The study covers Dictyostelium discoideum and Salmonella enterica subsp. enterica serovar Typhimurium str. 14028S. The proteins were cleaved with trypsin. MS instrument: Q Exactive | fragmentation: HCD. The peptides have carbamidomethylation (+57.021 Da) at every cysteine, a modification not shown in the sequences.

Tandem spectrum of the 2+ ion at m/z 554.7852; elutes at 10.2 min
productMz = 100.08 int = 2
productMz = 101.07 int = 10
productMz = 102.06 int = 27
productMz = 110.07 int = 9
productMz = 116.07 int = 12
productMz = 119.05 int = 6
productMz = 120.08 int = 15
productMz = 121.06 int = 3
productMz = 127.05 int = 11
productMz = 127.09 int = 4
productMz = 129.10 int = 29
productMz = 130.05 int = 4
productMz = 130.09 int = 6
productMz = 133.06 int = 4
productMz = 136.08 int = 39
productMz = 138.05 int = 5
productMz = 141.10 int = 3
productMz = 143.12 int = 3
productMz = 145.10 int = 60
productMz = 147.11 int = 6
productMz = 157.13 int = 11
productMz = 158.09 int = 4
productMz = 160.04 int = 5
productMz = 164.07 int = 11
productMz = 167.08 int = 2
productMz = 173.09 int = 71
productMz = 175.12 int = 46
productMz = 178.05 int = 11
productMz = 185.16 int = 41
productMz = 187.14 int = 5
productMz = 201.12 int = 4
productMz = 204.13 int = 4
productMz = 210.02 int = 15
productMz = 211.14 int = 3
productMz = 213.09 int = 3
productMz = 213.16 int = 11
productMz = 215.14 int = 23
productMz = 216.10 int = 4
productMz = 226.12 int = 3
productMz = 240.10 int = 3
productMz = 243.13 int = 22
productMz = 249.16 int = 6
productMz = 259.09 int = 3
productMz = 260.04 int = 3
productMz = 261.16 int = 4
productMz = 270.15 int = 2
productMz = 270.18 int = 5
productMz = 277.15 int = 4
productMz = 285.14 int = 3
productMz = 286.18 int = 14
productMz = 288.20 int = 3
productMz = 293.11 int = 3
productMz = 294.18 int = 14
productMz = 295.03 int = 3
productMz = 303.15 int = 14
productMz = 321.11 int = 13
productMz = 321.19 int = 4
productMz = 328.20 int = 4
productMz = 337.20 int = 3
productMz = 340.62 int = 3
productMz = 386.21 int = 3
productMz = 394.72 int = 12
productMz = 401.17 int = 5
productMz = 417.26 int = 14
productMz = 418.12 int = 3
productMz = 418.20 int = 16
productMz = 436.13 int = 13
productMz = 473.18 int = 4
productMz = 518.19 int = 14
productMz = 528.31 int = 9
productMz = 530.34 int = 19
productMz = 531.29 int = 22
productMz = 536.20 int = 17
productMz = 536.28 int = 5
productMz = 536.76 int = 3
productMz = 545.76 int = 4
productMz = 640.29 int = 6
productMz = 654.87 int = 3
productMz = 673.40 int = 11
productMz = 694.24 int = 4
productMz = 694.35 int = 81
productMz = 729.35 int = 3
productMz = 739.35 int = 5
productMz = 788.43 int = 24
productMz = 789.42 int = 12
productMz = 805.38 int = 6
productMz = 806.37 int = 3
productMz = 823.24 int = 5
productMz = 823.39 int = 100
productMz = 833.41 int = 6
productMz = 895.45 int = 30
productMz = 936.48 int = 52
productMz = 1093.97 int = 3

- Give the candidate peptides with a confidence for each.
  TAIEYINER
How sure: confident

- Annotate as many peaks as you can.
  imm. E at 102.06, imm. Y at 136.08, a2+ at 145.10, y1-NH3+ at 158.09, b2+ at 173.09, y1+ at 175.12, int IE-CO at 215.14, int IE at 243.13, int YI-CO at 249.16, int YI at 277.15, b3+ at 286.18, int EY at 293.11, y3-NH3+ at 401.17, y3+ at 418.20, y4+ at 531.29, y5+ at 694.35, y6-H2O+ at 805.38, y6+ at 823.39, y7+ at 936.48

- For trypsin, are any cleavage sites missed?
  None present.

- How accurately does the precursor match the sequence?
  The calculated value is m/z 554.7853, and the resulting error is -0.2 ppm.